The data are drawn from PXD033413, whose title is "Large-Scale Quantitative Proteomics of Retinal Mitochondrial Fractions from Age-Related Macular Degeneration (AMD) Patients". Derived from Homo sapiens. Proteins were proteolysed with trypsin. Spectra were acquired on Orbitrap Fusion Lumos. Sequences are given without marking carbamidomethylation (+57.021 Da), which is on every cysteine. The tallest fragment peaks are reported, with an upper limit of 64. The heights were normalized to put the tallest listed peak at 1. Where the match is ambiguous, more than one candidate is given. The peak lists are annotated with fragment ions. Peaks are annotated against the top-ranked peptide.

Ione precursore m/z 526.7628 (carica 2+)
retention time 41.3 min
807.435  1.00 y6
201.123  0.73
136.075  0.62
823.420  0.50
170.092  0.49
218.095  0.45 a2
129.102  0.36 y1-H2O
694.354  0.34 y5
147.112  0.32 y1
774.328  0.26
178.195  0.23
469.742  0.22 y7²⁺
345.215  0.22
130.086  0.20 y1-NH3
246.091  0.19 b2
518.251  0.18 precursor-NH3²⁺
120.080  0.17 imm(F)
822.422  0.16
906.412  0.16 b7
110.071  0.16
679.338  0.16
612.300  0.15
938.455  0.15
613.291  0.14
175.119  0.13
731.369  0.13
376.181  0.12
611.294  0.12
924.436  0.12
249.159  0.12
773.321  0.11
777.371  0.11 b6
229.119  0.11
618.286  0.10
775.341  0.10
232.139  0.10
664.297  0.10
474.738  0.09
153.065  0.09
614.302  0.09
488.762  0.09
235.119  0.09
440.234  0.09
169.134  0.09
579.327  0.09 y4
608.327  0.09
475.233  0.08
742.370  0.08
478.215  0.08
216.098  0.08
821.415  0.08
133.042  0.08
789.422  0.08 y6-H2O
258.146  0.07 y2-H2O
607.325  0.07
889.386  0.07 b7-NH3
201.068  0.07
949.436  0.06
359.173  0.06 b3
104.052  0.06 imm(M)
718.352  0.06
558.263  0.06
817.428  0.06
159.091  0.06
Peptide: NMLDRFEK (confidence 0.99)
Precursor mass error: -1.0 ppm | Bonds covered: 6 of 7 | Protein: KxDL motif-containing protein 1 (KXD1, Q9BQD3) | Protein positions: 33-40 | Neutral mass: 1051.511 Da